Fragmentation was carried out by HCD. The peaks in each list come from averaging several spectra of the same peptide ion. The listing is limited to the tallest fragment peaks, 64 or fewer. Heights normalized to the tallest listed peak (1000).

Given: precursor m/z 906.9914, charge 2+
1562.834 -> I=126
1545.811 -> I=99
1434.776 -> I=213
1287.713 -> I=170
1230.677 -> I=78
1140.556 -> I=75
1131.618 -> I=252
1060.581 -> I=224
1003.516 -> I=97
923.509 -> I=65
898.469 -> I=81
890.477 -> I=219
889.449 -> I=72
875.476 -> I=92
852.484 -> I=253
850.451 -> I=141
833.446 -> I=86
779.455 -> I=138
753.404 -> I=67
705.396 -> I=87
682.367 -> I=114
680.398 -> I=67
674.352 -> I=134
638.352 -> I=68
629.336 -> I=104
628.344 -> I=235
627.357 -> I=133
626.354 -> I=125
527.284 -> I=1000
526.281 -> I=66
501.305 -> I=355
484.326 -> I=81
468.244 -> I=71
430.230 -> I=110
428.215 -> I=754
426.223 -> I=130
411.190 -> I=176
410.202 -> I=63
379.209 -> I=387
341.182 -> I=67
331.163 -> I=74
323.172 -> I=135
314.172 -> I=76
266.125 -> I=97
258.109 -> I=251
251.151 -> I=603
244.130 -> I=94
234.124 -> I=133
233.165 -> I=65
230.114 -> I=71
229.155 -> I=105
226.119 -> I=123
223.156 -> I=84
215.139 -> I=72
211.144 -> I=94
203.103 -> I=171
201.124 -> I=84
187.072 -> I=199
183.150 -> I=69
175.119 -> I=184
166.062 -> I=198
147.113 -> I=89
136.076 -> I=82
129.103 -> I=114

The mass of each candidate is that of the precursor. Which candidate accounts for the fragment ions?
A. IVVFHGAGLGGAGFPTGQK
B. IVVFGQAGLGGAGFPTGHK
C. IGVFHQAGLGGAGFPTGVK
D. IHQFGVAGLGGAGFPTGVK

Choice D (IHQFGVAGLGGAGFPTGVK). How many b and y ions does each candidate match? 2 for A, 3 for B, 11 for C and 18 for D.

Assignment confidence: secure
Labelled peaks: y1 at 147.113; y5 at 501.305; y7 at 705.396; y9 at 833.446; y10 at 890.477; y12 at 1060.581; y13 at 1131.618; y14 at 1230.677; y15 at 1287.713; y16 at 1434.776; y17 at 1562.834; y18^2 at 850.451; b2 at 251.151; b3 at 379.209; b4 at 526.281; b6 at 682.367; b7 at 753.404; b9 at 923.509; y1-H2O at 129.103; y2-NH3 at 229.155; y17-NH3 at 1545.811; a2 at 223.156